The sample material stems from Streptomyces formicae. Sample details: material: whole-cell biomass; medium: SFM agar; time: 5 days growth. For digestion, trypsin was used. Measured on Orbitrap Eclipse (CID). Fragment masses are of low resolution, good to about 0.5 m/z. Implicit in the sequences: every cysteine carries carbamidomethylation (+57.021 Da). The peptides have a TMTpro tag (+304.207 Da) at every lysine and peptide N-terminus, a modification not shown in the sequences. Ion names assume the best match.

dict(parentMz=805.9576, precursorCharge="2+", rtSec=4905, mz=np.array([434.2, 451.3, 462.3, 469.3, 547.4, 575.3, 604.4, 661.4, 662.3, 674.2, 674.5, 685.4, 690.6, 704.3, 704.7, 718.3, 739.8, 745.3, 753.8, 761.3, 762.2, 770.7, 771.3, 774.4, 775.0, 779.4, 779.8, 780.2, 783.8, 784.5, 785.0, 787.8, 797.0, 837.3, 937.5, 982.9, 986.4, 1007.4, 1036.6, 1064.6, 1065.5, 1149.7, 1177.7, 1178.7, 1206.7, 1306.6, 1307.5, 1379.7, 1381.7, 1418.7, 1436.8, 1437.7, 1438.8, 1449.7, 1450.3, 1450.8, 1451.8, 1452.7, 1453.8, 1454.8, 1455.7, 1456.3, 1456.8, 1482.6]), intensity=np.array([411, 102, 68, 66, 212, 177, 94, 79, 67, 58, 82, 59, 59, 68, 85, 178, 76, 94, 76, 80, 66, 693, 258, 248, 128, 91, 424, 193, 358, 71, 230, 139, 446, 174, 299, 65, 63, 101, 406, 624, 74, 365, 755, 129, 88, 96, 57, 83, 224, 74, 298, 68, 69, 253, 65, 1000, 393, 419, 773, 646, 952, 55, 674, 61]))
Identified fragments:
462.3: y4
575.3: y5 +L
674.5: y6 +V
1007.4: y9 +GLY
1064.6: y10 +G
1177.7: y11 +L
434.2: b1 +E
547.4: b2 +L
604.4: b3 +G
661.4: b4 +G
774.4: b5 +L
937.5: b6 +Y
1036.6: b7 +V
1149.7: b8 +L
1206.7: b9 +G
1436.8: b11 +TE
1418.7: b11-H2O
797.0: precursor-H2O++
1065.5: y10 13C
1178.7: y11 13C
1437.7: b11 13C
First choice: ELGGLYVLGTER
Reliability: almost certain
Modified residues: only the fixed ones
Precursor mass error: +0.4 ppm
Matched intensity: 34%
Bond coverage: 10 of 11
Organism: Streptomyces formicae
Measured neutral mass: 1609.901 Da
Residues whose order the peaks leave open: T10-E11